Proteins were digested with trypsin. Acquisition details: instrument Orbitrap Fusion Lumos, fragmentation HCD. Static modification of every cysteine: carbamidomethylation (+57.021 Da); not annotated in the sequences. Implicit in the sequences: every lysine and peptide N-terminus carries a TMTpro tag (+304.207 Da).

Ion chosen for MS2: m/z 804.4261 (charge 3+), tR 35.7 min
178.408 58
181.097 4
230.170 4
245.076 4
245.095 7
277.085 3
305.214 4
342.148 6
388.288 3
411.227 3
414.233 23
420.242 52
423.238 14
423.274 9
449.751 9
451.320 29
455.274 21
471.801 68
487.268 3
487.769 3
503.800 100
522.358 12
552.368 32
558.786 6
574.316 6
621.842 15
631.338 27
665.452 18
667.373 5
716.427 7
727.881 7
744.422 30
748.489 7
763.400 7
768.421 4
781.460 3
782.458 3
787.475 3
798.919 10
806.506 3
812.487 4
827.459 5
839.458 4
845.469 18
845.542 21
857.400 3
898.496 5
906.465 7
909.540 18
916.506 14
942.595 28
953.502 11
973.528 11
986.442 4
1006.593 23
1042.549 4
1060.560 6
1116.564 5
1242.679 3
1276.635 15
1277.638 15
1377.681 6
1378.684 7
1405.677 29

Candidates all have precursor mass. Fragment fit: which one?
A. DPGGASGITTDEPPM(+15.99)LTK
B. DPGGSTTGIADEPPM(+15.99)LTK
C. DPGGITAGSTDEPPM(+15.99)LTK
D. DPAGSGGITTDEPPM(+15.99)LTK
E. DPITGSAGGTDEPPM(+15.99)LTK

Option C: DPGGITAGSTDEPPM(+15.99)LTK. Count the b and y ions that match: 14 for A, 13 for B, 18 for C, 12 for D and 12 for E.

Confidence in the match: very strong
Annotation: 245.076: internal DE, 245.095: internal PM(+15.99), 305.214: cleaved tag, 342.148: internal PPM(+15.99), 420.242: b1, 423.274: y5-CH4SO^2+, 451.320: y1, 455.274: y5^2+, 471.801: y6-CH4SO^2+, 503.800: y6^2+, 552.368: y2, 574.316: b3, 631.338: b4, 665.452: y3, 716.427: a5, 744.422: b5, 748.489: y4-CH4SO, 812.487: y4, 827.459: b6-H2O, 845.469: b6, 845.542: y5-CH4SO, 898.496: b7-H2O, 909.540: y5, 916.506: b7, 942.595: y6-CH4SO, 973.528: b8, 1006.593: y6, 1042.549: b9-H2O, 1060.560: b9, 1276.635: b11, 1277.638: b11 M+1, 1377.681: a12, 1378.684: a12 M+1, 1405.677: b12